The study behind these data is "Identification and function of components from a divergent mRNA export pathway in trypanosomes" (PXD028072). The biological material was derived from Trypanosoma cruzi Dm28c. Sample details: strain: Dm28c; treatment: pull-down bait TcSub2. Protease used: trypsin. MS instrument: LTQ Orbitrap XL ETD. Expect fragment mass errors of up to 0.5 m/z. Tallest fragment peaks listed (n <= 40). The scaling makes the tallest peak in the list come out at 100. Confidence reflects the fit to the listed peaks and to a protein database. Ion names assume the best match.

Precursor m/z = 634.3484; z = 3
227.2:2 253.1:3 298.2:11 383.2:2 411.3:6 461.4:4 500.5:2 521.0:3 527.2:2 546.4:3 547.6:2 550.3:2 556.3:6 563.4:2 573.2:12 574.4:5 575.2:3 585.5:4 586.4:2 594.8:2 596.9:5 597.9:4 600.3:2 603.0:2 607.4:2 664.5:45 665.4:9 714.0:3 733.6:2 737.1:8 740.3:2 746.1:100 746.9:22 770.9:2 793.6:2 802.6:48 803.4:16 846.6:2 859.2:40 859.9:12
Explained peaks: 556.3 y4, 740.3 y6 +IA, 585.5 y11²⁺, 664.5 y13²⁺ +GT, 746.1 y14²⁺ +Y, 802.6 y15²⁺ +I, 859.2 y16²⁺ +L, 573.2 y16³⁺, 298.2 b3 +ALL, 411.3 b4 +I
Rank 1: ALLIYGTAVSTAIAPHM(ox)R - very strong, 99%
Mods: oxidation on M17
Calculated mass: 1900.0241 Da
Bond coverage: 7 of 17
Protein's organism: Trypanosoma cruzi
Measured neutral mass: 1900.023 Da
Order not fixed by the main ion series: A1-L2, G6-T7, A8-A12, I13-A14, P15-R18